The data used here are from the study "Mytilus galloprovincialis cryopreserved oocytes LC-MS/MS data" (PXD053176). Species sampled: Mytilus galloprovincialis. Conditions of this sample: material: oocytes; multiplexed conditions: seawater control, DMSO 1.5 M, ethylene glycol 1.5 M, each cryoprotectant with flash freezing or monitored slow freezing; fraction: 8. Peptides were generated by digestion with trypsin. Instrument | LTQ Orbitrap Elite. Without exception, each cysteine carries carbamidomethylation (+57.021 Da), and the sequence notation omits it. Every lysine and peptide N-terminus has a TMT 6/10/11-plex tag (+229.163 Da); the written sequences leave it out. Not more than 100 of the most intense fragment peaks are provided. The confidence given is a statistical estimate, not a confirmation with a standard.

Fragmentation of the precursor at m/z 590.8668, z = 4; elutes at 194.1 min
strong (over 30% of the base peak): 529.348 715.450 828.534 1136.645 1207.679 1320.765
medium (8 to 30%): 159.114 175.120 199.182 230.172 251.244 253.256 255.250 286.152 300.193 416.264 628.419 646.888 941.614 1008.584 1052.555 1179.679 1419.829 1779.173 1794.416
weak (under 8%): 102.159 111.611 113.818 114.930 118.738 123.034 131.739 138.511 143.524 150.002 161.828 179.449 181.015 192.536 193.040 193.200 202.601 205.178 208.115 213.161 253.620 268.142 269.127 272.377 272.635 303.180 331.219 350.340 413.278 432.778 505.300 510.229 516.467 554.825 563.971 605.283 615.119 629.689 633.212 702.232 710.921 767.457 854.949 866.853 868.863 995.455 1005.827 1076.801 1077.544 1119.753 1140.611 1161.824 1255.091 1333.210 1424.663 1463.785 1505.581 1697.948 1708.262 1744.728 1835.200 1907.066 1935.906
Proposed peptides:
  EYKEQALVLLSVLIQR | 0.99
Modified residues: only the fixed ones | Chemical formula: C103[13C]8H188N24[15N]2O29 | Precursor error: +5.8 ppm | Explained intensity: 60% | Cleavages seen: 12 of 15 | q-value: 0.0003 | Precursor neutral mass: 2359.438 Da
Ion assignments:
y1	175.120
internal LV	213.161
intact tag	230.172
y2-NH3	286.152
internal LSV	300.193
y2	303.180
a1	331.219
internal VLLS	413.278
y3	416.264
y4	529.348
y5	628.419
y6	715.450
y7	828.534
y8	941.614
b4	1008.584
b5	1136.645
a6	1179.679
b6	1207.679
b7	1320.765
b8	1419.829